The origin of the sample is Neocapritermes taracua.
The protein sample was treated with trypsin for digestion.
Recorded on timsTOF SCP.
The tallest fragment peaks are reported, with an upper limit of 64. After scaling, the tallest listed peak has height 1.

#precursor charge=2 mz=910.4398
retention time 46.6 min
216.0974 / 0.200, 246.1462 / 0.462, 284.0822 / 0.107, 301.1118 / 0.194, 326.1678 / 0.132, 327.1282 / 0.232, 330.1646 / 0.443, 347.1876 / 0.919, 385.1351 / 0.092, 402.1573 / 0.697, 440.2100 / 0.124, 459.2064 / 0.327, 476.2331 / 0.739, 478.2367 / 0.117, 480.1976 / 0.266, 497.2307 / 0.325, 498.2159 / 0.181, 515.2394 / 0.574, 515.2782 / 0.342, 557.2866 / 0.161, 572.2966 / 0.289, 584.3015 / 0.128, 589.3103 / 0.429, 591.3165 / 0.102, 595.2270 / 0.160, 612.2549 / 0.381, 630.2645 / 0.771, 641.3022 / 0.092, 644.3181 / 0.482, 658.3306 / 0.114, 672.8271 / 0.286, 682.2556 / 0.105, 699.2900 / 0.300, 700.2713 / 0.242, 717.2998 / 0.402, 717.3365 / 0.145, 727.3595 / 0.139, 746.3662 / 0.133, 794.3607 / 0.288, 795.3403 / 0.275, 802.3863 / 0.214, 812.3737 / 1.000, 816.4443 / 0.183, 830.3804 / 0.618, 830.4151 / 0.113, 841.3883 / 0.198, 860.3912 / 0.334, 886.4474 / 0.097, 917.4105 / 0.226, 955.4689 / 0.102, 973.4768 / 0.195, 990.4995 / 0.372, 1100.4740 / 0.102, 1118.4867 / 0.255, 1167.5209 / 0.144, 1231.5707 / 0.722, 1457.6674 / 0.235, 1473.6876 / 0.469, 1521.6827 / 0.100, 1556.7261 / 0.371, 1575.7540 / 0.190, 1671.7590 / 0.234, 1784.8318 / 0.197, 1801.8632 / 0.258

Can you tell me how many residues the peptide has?
Residues: 17.

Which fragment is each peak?
216.0974,int. TN
246.1462,y(2)
284.0822,b(3)-NH3
301.1118,b(3)
330.1646,y(3)-NH3
347.1876,y(3)
385.1351,b(4)-NH3
402.1573,b(4)
459.2064,y(4)-NH3
476.2331,y(4)
497.2307,b(5)-H2O
498.2159,b(5)-NH3
515.2394,b(5)
572.2966,y(5)-NH3
589.3103,y(5)
612.2549,b(6)-H2O
630.2645,b(6)
699.2900,b(7)-H2O
700.2713,b(7)-NH3
717.2998,b(7)
802.3863,a(8)
812.3737,b(8)-H2O
816.4443,y(7)
830.3804,b(8)
886.4474,y(8)-NH3
917.4105,b(9)
973.4768,y(9)-NH3
990.4995,y(9)
1100.4740,b(11)-H2O
1118.4867,b(11)
1231.5707,b(12)
1473.6876,b(14)
1556.7261,b(15)-H2O
1671.7590,b(16)-NH3

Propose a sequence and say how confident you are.
NGETLDSISSNLLETNL (firm)